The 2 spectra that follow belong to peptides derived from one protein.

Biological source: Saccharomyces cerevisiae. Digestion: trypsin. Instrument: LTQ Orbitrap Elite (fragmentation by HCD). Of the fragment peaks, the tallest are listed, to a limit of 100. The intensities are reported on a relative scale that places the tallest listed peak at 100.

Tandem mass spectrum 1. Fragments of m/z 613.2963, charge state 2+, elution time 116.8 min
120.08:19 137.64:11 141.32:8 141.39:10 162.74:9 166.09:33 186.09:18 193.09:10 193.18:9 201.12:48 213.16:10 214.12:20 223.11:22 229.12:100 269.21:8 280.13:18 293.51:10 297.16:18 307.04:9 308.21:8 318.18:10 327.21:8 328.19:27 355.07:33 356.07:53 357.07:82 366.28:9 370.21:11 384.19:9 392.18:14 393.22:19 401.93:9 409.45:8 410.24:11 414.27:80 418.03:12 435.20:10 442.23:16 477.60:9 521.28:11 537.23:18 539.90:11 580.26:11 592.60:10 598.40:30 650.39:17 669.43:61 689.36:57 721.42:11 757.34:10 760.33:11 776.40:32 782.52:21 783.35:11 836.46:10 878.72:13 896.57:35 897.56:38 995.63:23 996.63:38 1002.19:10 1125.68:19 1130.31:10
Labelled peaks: 120.08 [F immonium], 166.09 [y1], 186.09 [b2], 223.11 [y2], 280.13 [y3], 393.22 [y4], 521.28 [y5], 537.23 [b5], 689.36 [y7], 776.40 [y8]
Match: GQTYSPAQIGGF - confident, 99%

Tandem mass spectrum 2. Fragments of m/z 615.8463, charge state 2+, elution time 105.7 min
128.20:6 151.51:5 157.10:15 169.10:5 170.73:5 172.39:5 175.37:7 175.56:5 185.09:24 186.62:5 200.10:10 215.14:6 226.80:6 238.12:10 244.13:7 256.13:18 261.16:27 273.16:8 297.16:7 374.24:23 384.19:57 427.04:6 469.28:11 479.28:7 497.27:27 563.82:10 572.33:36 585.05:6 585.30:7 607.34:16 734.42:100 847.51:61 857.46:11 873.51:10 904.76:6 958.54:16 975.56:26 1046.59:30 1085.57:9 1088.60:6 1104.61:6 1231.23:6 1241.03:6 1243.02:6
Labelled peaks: 157.10 [a2], 169.10 [int(PA)], 185.09 [b2], 200.10 [int(AQ)], 238.12 [b3-H2O], 244.13 [y2-NH3], 256.13 [b3], 261.16 [y2], 297.16 [int(PAQ)], 374.24 [y3], 384.19 [b4], 469.28 [a5], 497.27 [b5], 563.82 [y11-NH3(2+)], 572.33 [y11(2+)], 607.34 [p-NH3(2+)], 734.42 [y7], 847.51 [y8], 958.54 [y9-NH3], 975.56 [y9], 1046.59 [y10]
Match: SPAQIGGFVLNK - confident, 99%

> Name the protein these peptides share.
Import motor subunit, mitochondrial (SSC1, P0CS90).

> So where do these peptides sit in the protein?
GQTYSPAQIGGF (135-146), SPAQIGGFVLNK (139-150).

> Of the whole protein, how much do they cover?
A total of 16 of 654 residues (2%).